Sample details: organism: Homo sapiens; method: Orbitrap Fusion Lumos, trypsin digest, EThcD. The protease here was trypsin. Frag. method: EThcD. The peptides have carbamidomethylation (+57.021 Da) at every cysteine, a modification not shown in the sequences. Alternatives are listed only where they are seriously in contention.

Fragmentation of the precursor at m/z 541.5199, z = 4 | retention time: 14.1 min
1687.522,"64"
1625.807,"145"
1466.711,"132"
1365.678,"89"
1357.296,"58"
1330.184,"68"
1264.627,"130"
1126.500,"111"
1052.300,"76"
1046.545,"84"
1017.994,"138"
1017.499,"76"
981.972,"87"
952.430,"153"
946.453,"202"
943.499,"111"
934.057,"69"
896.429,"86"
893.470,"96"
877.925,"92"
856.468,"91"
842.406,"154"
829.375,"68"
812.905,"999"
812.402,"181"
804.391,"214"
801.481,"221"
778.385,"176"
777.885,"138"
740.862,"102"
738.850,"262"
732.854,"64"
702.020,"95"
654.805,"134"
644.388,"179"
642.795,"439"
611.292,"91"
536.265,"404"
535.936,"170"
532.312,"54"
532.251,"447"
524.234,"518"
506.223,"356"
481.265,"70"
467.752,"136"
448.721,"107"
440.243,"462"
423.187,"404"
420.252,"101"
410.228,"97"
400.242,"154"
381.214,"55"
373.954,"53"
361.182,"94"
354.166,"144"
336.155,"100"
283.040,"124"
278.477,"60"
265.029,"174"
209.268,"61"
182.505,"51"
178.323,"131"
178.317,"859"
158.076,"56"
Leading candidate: LKTFHDPSQDDPREAHAAK [high]
Molecular formula: C93H143N29O31
Precursor mass error: +0.0 ppm
Bonds covered: 11 of 18
Neutral mass: 2162.050 Da
Identified fragments:
y_8++: 440.243
b_11++: 642.795
c_16++: 946.453
c_5+: 644.388
c_13++ M+1: 778.385
c_14++: 842.406
y_17-H2O++: 952.430
c_13++: 777.885
c_18++ M+1: 1017.994
z_12++: 654.805
c_8+: 943.499
z_4+: 410.228
c_15++: 877.925
c_7+: 856.468
z_11++: 611.292
c_17++: 981.972
c_18++: 1017.499
z_5+: 481.265
z_15++: 829.375